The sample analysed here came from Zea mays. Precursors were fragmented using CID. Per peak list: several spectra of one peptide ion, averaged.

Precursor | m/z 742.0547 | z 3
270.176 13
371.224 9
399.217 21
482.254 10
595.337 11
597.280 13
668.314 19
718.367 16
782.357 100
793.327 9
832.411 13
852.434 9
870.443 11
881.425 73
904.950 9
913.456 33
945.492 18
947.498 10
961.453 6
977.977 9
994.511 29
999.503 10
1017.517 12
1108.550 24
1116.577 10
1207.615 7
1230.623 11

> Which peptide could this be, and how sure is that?
GLVEPVSSTFVNLVNADYTAK [0.99]

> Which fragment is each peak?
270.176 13 b3
371.224 9 a4
399.217 21 b4
482.254 10 y4
595.337 11 b6
597.280 13 y5
668.314 19 y6
718.367 16 ?
782.357 100 y7
793.327 9 ?
832.411 13 ?
852.434 9 b9-H2O
870.443 11 b9
881.425 73 y8
904.950 9 y17-NH3^2
913.456 33 y17^2
945.492 18 ?
947.498 10 ?
961.453 6 ?
977.977 9 y18^2
994.511 29 y9
999.503 10 b10-H2O
1017.517 12 b10
1108.550 24 y10
1116.577 10 b11
1207.615 7 y11
1230.623 11 b12

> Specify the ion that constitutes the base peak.
The peak at m/z 782.357 is y7: the last 7 residues (NADYTAK), charge 1+.